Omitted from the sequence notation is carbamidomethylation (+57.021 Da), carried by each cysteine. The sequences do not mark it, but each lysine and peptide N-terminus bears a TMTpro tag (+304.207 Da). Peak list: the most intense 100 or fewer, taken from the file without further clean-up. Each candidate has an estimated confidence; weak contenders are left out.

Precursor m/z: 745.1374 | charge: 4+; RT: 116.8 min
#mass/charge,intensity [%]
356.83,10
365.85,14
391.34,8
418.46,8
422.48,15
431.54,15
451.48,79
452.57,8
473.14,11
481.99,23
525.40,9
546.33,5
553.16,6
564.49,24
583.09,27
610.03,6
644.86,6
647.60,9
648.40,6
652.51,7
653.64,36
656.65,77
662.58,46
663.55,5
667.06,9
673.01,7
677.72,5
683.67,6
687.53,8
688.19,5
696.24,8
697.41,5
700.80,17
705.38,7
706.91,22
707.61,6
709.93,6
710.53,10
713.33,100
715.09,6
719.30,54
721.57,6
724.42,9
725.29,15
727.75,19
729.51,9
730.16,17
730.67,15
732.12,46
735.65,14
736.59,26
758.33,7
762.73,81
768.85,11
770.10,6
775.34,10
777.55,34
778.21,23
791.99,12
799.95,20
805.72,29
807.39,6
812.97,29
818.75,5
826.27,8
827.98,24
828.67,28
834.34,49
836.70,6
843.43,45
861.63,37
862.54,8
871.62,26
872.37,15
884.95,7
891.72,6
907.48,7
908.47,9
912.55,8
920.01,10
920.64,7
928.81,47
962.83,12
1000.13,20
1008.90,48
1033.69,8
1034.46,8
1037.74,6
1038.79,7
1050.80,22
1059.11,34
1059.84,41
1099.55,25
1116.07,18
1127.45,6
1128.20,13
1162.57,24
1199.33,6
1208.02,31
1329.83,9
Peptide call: LQTTLTCNSMVLFDHMGCLK
Match confidence: 99%
Formula: C116[13C]14H215N29[15N]4O37S4 | From protein: DNA topoisomerase 2-beta (Top2b, Q64511) | Residues: 1000-1019 | Protein's organism: Mus musculus | Order taken from the database: Q2-L5
Ion assignments: 451.48 (y1 +K), 564.49 (y2 +L), 724.42 (y3 +C), 391.34 (y4++ +G), 912.55 (y5 +M), 525.40 (y6++ +H), 583.09 (y7++ +D), 656.65 (y8++ +F), 762.73 (y10++ +VL), 827.98 (y11++ +M), 871.62 (y12++ +S), 928.81 (y13++ +N), 1008.90 (y14++ +C), 1059.11 (y15++ +T), 418.46 (b1 +L), 861.63 (b5), 727.75 (b10++), 777.55 (b11++ +V), 834.34 (b12++ +L), 907.48 (b13++ +F), 1033.69 (b15++ +DH), 1208.02 (b18++ +MGC), 452.57 (y1 M+1), 862.54 (b5 M+1)

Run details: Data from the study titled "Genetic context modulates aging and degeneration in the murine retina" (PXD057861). This one is from Mus musculus. Peptides were generated by digestion with trypsin. Fragmentation: CID; instrument: Orbitrap Eclipse. Fragment tolerance: 0.5 m/z.